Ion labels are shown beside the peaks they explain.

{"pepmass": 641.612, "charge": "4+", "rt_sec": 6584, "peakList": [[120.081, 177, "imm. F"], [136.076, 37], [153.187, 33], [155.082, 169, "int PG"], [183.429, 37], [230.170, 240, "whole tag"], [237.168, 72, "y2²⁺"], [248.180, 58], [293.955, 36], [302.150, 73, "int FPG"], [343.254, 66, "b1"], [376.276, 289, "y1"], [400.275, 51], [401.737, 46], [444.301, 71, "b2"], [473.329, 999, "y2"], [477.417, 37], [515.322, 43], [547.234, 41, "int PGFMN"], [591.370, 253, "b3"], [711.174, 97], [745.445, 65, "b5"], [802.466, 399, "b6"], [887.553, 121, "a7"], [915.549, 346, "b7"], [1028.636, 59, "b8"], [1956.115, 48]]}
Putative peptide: (tmt)-LTFPGGLLIGC(cam)SPGFMNVPK(tmt)
P(correct): 90%
PTMs: a TMT 6/10/11-plex tag on the N-terminus, carbamidomethylation on C11 and a TMT 6/10/11-plex tag on K20
Explained intensity: 87%
Backbone bonds with an ion: 9 of 19
Source protein: Electron transfer flavoprotein-ubiquinone oxidoreductase, mitochondrial (Etfdh, Q921G7)
Position in protein: 376-395
Neutral mass: 2562.419 Da
Residues the ladder does not order: P4-G5, I9-V18

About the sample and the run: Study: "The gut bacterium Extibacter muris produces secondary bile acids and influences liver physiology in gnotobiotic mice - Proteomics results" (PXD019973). Taxon: Mus musculus. The sample: material: liver. Protein cleavage by trypsin. What were the spectra measured on? Q Exactive HF.